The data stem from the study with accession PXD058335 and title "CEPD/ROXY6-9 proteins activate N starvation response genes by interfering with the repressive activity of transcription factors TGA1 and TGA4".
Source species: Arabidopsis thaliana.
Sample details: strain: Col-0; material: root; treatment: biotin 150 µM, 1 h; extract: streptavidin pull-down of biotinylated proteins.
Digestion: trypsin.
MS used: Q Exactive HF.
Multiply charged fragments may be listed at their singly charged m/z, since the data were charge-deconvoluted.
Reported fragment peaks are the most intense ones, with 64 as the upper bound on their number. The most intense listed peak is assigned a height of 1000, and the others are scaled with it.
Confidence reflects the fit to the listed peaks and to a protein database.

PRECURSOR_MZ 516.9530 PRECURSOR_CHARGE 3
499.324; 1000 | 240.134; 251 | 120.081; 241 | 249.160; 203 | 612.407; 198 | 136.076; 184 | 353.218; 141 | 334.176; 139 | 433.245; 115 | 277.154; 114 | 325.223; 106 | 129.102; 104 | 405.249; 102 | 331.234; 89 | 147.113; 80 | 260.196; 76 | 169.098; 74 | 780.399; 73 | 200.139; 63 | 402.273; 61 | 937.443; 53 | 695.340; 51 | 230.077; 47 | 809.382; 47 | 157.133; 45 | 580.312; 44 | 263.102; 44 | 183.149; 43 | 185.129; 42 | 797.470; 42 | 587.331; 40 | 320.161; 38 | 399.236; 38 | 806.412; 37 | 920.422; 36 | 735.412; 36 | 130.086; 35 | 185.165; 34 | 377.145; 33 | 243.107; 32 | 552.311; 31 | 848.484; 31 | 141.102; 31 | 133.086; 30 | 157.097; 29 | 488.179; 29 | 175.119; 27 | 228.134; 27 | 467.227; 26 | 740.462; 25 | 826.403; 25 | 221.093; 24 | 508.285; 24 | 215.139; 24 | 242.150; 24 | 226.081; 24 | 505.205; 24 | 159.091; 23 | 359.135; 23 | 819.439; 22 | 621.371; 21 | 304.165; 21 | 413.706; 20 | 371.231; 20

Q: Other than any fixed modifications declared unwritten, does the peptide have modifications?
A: None to report.

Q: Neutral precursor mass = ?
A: M = (m/z − 1.00728) × 3 = 1547.837 Da.

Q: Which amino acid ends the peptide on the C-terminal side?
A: The residue is lysine (K).

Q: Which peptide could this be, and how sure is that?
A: IYGVFDNQLPAALK
Reliability: confident

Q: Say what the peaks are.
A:
* 147.113 = y1
* 260.196 = y2
* 331.234 = y3
* 402.273 = y4
* 499.324 = y5
* 612.407 = y6
* 740.462 = y7
* 277.154 = b2
* 334.176 = b3
* 433.245 = b4
* 580.312 = b5
* 695.340 = b6
* 809.382 = b7
* 937.443 = b8
* 129.102 = y1-18
* 130.086 = y1-17
* 920.422 = b8-17
* 249.160 = a2
* 405.249 = a4
* 141.102 = int(PA-28)
* 157.097 = int(GV)
* 157.133 = int(AL-28)
* 169.098 = int(PA)
* 185.129 = int(AL)
* 221.093 = int(YG)
* 230.077 = int(DN)
* 240.134 = int(PAA)
* 242.150 = int(QL)
* 243.107 = int(NQ)
* 263.102 = int(FD)
* 304.165 = int(GVF)
* 320.161 = int(YGV)
* 353.218 = int(LPAA)
* 377.145 = int(FDN)
* 467.227 = int(YGVF)
* 505.205 = int(FDNQ)
* 120.081 = immonium F
* 136.076 = immonium Y

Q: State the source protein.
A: Phragmoplastin DRP1E (DRP1E, Q9FNX5), residues 366 to 379 (other genes whose proteins hold it: 2).

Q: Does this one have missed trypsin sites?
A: Zero.

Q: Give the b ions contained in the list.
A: b2, b3, b4, b5, b6, b7 and b8.

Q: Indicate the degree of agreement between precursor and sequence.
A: Calculated m/z: 516.9522; error: +1.5 ppm.